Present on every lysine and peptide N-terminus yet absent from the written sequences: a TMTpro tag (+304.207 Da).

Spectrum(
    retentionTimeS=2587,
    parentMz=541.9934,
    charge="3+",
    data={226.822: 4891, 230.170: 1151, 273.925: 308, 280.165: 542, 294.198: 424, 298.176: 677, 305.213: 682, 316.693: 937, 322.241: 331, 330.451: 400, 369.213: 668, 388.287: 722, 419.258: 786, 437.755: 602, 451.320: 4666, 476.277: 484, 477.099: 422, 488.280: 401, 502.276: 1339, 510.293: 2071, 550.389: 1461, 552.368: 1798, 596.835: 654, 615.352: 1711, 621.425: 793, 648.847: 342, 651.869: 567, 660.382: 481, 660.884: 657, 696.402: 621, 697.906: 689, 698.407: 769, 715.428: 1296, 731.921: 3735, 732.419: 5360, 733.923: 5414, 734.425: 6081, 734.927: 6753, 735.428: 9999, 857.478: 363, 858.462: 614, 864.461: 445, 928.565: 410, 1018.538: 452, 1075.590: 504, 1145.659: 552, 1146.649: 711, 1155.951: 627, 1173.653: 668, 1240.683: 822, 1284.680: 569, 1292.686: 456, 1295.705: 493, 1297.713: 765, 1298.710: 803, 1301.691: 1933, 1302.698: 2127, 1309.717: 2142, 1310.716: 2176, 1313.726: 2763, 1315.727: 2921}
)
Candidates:
* NGRIEEAVK (confidence 90%)
Mass error: -1.1 ppm; Matched intensity: 16%; Bond coverage: 7 of 8; Source protein: Putative Zn-dependent protease (tldD, Q6MPA1); Protein positions: 397-405; Observed mass: 1622.958 Da; Order not fixed by the main ion series: I4-E5
Peak annotations: 305.213 -> tag ion, 316.693 -> b3++, 419.258 -> b1, 437.755 -> b5++, 451.320 -> y1, 476.277 -> b2, 488.280 -> y6-NH3++, 502.276 -> b6++, 550.389 -> y2, 615.352 -> b3-NH3, 621.425 -> y3, 857.478 -> b5-NH3, 1145.659 -> a8, 1173.653 -> b8

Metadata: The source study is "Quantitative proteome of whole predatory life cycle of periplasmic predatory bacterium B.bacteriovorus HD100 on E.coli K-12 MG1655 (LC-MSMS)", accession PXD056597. Origin (species): Bdellovibrio bacteriovorus HD100. Sample details: strain: HD100 and K-12 MG1655; material: cell pellet; genotype: wild type; medium: Ca/HEPES buffer. Digestion was done with trypsin. Acquisition was done on Orbitrap Fusion Lumos.